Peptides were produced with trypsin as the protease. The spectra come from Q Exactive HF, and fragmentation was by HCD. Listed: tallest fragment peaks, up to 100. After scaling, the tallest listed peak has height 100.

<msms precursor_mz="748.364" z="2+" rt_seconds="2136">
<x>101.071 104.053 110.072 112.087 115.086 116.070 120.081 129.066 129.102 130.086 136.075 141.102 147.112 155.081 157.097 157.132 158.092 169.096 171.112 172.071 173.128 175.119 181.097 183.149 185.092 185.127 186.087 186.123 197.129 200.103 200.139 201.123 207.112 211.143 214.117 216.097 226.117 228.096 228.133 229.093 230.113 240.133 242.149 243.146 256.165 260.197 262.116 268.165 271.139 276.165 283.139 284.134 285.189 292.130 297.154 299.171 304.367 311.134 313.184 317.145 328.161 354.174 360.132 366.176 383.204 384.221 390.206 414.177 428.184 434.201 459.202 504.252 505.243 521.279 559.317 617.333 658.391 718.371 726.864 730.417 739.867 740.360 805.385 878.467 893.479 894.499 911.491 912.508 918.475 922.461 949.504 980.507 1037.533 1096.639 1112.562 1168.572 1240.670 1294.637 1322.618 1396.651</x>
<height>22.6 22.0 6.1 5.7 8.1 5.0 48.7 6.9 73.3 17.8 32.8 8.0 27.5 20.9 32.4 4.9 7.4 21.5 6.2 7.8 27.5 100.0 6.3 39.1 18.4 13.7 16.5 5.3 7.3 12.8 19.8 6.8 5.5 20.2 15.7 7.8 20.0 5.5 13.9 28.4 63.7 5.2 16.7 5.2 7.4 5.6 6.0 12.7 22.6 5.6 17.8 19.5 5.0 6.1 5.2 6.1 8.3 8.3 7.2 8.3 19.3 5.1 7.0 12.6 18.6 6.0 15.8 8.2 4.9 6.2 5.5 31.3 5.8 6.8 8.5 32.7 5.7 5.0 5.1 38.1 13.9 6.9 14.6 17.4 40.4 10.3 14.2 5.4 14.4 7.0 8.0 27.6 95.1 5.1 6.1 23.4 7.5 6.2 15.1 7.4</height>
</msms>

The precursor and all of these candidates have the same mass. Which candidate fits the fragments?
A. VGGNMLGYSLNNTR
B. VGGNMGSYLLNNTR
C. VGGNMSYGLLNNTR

Candidate B: VGGNMGSYLLNNTR.

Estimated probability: 90%
Peak identities: {"y1": 175.119, "y9": 1037.533, "a2": 129.102, "y7": 893.479, "y6": 730.417, "immonium Y": 136.075, "y5": 617.333, "b2": 157.097, "y4": 504.252, "internal-NN": 229.093, "y8": 980.507, "y10": 1168.572, "immonium M": 104.053, "internal-LN-CO": 200.139, "b4": 328.161, "y3": 390.206, "b3": 214.117, "y12-NH3": 1322.618, "internal-LN": 228.133, "b4-NH3": 311.134, "internal-GN": 172.071, "internal-NT": 216.097, "y13": 1396.651, "y1-NH3": 158.092, "internal-GGNM": 360.132, "immonium R-NH3": 112.087, "y2": 276.165, "b5": 459.202, "a3": 186.123}